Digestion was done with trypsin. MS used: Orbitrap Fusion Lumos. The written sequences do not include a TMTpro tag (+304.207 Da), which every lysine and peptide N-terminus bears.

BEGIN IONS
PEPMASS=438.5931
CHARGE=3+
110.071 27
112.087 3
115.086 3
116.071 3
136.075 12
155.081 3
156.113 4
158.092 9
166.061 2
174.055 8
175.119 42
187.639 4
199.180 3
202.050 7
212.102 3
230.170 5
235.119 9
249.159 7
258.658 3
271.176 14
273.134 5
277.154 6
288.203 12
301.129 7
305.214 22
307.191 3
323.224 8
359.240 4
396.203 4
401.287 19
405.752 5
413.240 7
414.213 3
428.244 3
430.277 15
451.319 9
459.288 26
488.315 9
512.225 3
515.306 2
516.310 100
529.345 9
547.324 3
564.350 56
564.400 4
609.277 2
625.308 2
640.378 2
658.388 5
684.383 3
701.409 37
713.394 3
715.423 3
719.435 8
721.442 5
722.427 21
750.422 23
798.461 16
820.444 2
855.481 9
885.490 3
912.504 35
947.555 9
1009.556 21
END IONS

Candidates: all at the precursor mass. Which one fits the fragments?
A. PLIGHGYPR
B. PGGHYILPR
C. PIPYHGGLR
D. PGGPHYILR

Answer: D (PGGPHYILR).

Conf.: 99%
Fragment annotation:
175.12  y1
288.20  y2
401.29  y3
564.35  y4
701.41  y5
798.46  y6
855.48  y7
428.24  y7^2
912.50  y8
459.29  b2
516.31  b3
750.42  b5
158.09  y1-17
271.18  y2-17
547.32  y4-17
684.38  y5-17
488.32  a3
722.43  a5
155.08  int. GP
212.10  int. GGP
235.12  int. PH
249.16  int. YI-28
273.13  int. HY-28
277.15  int. YI
301.13  int. HY
414.21  int. HYI
110.07  imm. H
112.09  imm. R-17
136.08  imm. Y
305.21  intact tag